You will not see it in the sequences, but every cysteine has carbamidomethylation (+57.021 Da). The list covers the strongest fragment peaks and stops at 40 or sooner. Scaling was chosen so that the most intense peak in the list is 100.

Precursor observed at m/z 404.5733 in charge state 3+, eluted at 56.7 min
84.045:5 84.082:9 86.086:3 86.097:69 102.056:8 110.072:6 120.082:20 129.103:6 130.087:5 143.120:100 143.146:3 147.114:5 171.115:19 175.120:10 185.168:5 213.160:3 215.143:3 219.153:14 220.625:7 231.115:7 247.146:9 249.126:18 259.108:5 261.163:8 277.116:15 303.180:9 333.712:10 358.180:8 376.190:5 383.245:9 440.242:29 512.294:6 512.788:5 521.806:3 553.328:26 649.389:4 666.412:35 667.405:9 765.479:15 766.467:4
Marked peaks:
y1	175.12
y2	303.18
y3	440.24
y3++	220.63
y4	553.33
y5	666.41
y5++	333.71
y6	765.48
y6++	383.25
b2	171.12
y5-NH3	649.39
y8-H2O++	512.29
y8-NH3++	512.79
a2	143.12
VL-CO internal	185.17
VL internal	213.16
FV-CO internal	219.15
FV internal	247.15
EFV-H2O internal	358.18
EFV internal	376.19
imm E-H2O	84.05
imm L/I	86.10
imm E	102.06
imm H	110.07
imm F	120.08
First choice: GLEFVLIHQR
Match probability: 99%
Mods: none
Monoisotopic mass: 1210.6822 Da
Precursor error: +13.0 ppm
Explained intensity: 81%
Cleavages seen: 7 of 9
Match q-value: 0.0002
Protein: Delta(24)-sterol reductase (DHCR24, Q15392)
Residues: 22-31

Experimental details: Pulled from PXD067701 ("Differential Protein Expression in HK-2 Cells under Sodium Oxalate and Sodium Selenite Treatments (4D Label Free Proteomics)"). The sample analysed here came from Homo sapiens. Experimental condition: strain: HK-2; material: cells; treatment: sodium oxalate. The sample was digested using trypsin. The instrument was Q Exactive, and the fragmentation method was HCD.